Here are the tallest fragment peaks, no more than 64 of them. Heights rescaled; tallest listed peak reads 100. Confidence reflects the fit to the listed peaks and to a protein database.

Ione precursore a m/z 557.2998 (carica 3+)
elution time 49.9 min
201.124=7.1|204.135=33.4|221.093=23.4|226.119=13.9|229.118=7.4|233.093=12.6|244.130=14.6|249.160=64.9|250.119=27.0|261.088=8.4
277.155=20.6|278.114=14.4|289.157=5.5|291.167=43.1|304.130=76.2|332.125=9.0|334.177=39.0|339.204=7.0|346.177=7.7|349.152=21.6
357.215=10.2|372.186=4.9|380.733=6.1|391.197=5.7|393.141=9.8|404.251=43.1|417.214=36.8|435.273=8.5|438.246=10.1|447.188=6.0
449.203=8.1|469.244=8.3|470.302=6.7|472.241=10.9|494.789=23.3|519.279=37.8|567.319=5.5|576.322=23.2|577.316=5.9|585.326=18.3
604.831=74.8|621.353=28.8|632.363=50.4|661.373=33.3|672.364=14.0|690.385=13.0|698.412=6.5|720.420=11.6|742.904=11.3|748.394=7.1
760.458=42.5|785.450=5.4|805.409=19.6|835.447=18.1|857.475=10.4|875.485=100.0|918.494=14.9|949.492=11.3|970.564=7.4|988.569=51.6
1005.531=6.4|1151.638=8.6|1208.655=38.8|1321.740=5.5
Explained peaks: y(2) +GK (204.135) | y(3) +S (291.167) | y(4) +L (404.251) | y(5) +D (519.279) | y(6) +L (632.363) | y(7) +K (760.458) | y(7)^2 (380.733) | y(8) +D (875.485) | y(8)^2 (438.246) | y(9) +I (988.569) | y(9)^2 (494.789) | y(10) +Y (1151.638) | y(10)^2 (576.322) | y(11) +G (1208.655) | y(11)^2 (604.831) | y(12) +L (1321.740) | y(12)^2 (661.373) | y(13)^2 +Y (742.904) | b(3) +ANY (349.152) | y(8)-18 (857.475) | y(9)-18 (970.564) | y(10)-18^2 (567.319) | b(3)-17 (332.125) | p^2 (835.447) | LS internal (201.124) | GY internal (221.093) | ID internal (229.118) | DK internal (244.130) | YL-28 internal (249.160) | NY-28 internal (250.119) | YL internal (277.155) | NY internal (278.114) | YLG internal (334.177) | IDK internal (357.215) | NYL internal (391.197) | GYID internal (449.203) | DKLD internal (472.241)
Proposed sequence: ANYLGYIDKLDLSGK, probability 99%
Modified residues: none | Theoretical neutral mass: 1668.8723 Da | Bonds covered: 12 of 14 | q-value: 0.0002 | Protein: Endoribonuclease CG2145-like (LOC113518102, A0A6J1WSG1) | Position in protein: 258-272

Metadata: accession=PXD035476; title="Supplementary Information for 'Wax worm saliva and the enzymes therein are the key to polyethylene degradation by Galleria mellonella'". The analysed material came from Galleria mellonella. Recorded for this sample: material: saliva; time: larva; medium: beeswax. Proteins were cut into peptides with trypsin. Measured on Q Exactive HF.